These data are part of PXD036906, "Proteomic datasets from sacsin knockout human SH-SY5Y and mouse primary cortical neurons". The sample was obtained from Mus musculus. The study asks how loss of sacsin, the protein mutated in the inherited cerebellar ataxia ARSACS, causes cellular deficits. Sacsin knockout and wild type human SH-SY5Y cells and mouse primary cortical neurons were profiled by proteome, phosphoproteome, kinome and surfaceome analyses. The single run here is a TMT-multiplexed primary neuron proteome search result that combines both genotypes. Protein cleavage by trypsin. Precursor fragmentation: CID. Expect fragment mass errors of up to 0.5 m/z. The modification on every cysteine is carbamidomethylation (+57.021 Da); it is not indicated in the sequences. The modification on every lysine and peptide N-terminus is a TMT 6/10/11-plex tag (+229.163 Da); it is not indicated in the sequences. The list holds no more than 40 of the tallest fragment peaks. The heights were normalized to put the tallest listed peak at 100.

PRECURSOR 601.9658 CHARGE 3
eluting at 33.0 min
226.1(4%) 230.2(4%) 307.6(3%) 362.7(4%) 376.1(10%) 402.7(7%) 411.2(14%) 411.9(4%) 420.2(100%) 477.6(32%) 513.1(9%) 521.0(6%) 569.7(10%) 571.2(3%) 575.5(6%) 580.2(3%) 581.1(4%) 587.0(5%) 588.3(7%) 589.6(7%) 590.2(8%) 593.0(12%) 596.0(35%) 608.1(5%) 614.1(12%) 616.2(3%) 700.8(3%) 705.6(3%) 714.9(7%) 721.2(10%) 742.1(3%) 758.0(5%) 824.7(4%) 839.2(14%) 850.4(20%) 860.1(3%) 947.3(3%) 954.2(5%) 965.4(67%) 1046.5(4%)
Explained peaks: {"y7(2+)": 420.2, "b7": 965.4, "y8(2+) or y12(3+)": 477.6, "b6": 850.4, "y7": 839.2, "y7-H2O(2+)": 411.2, "y5": 614.1, "y3": 376.1, "b5": 721.2, "y4": 513.1, "b11(2+)": 714.9, "b3": 521.0, "b4": 608.1, "y8": 954.2, "b7-H2O": 947.3, "y6": 742.1, "y5(2+)": 307.6}
Likeliest peptide: SGFSLEDPQTHSNR (prob. 99%)
PTMs: only the fixed ones; Chemical formula: C73[13C]4H119N22[15N]O27; Precursor mass error: +0.3 ppm; Matched intensity: 69%; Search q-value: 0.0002; Species: Mus musculus; Precursor neutral mass: 1802.876 Da; Peptide ends: one end was not made by the enzyme; Order taken from the database: S1-F3, S12-R14